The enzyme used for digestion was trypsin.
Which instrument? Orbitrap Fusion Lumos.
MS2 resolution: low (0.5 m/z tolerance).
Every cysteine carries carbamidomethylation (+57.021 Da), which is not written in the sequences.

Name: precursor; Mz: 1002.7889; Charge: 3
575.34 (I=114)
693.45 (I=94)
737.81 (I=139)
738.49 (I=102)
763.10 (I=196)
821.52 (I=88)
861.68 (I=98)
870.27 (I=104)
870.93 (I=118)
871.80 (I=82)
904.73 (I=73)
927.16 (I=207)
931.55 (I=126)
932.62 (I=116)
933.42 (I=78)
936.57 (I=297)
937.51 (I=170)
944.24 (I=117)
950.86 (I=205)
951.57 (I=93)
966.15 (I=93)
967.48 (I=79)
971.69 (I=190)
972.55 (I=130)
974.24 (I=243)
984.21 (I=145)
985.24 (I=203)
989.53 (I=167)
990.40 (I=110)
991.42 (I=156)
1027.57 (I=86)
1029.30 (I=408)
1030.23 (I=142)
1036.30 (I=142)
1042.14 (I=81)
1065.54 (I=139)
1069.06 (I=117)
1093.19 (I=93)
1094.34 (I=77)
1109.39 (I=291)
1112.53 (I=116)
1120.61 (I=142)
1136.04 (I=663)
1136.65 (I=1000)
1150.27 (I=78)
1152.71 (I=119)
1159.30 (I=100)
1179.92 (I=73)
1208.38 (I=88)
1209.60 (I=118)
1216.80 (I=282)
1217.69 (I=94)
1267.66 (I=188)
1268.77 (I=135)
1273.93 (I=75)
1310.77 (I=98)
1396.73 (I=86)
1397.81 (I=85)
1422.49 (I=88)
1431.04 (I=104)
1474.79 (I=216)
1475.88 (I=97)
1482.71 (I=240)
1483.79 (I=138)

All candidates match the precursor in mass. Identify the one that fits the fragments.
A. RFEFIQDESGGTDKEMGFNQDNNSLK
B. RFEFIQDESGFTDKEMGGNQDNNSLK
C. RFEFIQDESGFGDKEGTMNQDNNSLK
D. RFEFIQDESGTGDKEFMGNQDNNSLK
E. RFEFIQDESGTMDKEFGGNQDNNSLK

Best fit: D
b and y ions matched to peaks: 22 for A, 16 for B, 16 for C, 24 for D and 17 for E.

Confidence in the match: firm
Interpreted peaks: {"575.34": "y5", "693.45": "b5", "763.10": "y13++", "821.52": "b6", "936.57": "b7", "937.51": "b7 isotope", "944.24": "b16++", "971.69": "y18++", "989.53": "y9", "990.40": "y9 isotope", "1029.30": "b18-H2O++", "1036.30": "y19++", "1065.54": "b8", "1120.61": "y10", "1150.27": "b20-H2O++", "1152.71": "b9", "1159.30": "b20++", "1209.60": "b10", "1216.80": "b21++", "1267.66": "y11", "1268.77": "y11 isotope", "1273.93": "b22++", "1310.77": "b11", "1396.73": "y12", "1397.81": "y12 isotope", "1482.71": "b13", "1483.79": "b13 isotope"}